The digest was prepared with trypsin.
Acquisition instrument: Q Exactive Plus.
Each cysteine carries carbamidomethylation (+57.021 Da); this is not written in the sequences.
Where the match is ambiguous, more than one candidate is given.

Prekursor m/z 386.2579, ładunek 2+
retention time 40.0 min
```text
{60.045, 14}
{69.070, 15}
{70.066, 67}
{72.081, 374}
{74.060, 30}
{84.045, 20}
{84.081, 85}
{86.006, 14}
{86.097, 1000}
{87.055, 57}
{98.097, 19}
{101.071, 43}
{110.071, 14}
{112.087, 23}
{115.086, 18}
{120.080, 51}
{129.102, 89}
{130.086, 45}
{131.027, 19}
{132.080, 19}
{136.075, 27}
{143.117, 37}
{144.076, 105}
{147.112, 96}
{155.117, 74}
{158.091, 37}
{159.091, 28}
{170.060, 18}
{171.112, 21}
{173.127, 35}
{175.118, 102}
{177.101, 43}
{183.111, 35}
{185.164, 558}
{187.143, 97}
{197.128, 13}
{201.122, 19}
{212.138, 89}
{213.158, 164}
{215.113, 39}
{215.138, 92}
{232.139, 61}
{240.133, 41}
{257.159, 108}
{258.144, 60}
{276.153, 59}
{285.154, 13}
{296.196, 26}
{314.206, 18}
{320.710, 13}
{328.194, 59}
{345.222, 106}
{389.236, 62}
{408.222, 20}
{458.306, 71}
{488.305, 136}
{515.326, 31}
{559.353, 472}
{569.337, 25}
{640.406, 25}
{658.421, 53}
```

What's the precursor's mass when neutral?
Evaluating 2 × (m/z − 1.00728) gives 770.501 Da.

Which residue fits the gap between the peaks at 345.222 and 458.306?
Here the gap is 113.084, a match for leucine or isoleucine (L/I) with its residue mass of 113.084.

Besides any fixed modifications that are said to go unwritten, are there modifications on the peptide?
None.

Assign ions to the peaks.
- 72.08: Imm-V
- 74.06: Imm-T
- 86.10: Imm-L/I
- 112.09: Imm-R-NH3
- 143.12: internal LG-CO
- 158.09: y1-NH3+
- 171.11: internal LG
- 173.13: internal VT-CO
- 175.12: y1+
- 183.11: internal VT-H2O
- 185.16: a2+
- 187.14: internal TL-CO
- 197.13: internal TL-H2O
- 201.12: internal VT
- 213.16: b2+
- 215.11: y2-NH3+
- 215.14: internal TL
- 232.14: y2+
- 296.20: b3-H2O+
- 314.21: b3+
- 320.71: y6-H2O++
- 328.19: y3-NH3+
- 345.22: y3+
- 458.31: y4+
- 559.35: y5+
- 640.41: y6-H2O+
- 658.42: y6+

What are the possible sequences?
LVTLLGR (confidence 95%); alternatively LVTLAVR (confidence 5%)
More than one sequence is compatible with the scan.

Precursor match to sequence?
The theoretical value, m/z 386.2580, yields a relative error of -0.2 ppm.

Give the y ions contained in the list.
y1, y2, y3, y4, y5 and y6.

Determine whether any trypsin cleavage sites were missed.
Missed cleavages: none.

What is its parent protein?
Mitochondrial glycoprotein (PTTT1_LOCUS15281, A0A8J9S440), residues 55 to 61.